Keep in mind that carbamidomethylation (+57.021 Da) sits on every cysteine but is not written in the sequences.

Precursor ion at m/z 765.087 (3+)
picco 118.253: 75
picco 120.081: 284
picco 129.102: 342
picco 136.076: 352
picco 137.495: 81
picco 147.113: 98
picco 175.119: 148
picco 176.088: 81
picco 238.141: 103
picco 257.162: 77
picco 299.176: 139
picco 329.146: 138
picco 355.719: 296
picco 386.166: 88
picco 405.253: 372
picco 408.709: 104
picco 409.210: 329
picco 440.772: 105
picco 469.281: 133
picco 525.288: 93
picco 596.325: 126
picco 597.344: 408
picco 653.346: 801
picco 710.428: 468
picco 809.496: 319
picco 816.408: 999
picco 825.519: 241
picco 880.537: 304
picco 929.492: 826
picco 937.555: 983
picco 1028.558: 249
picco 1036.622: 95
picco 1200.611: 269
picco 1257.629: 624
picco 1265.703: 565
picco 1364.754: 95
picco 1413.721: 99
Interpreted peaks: y1 = 175.119 | y4 = 525.288 | y5 = 596.325 | y6 = 653.346 | y7 = 816.408 | y7^2 = 408.709 | y8 = 929.492 | y9 = 1028.558 | y11 = 1200.611 | y12 = 1257.629 | y14 = 1413.721 | b6 = 597.344 | b6^2 = 299.176 | b7 = 710.428 | b7^2 = 355.719 | b8 = 809.496 | b8^2 = 405.253 | b9 = 880.537 | b9^2 = 440.772 | b10 = 937.555 | b10^2 = 469.281 | b11 = 1036.622 | b14 = 1265.703 | b15 = 1364.754 | y2-NH3 = 257.162 | int. VGGD = 329.146 | imm. Y = 136.076
Rank 1: RGGLNVIVAGVGGDVIYGAHNVR, probability 0.99
Formula: C100H165N33O29
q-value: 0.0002
Protein match: DJ-1 (NAMH_0568, B9L8M6)
Neutral mass: 2292.239 Da

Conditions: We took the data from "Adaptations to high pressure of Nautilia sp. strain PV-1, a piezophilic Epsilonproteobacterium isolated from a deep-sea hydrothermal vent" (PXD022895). Organism of origin: Nautilia sp. PV-1. Recorded for this sample: strain: PV-1; material: cells; genome: NZ_CP026530. The peptides come from proteins digested with trypsin. Source instrument: Q Exactive HF.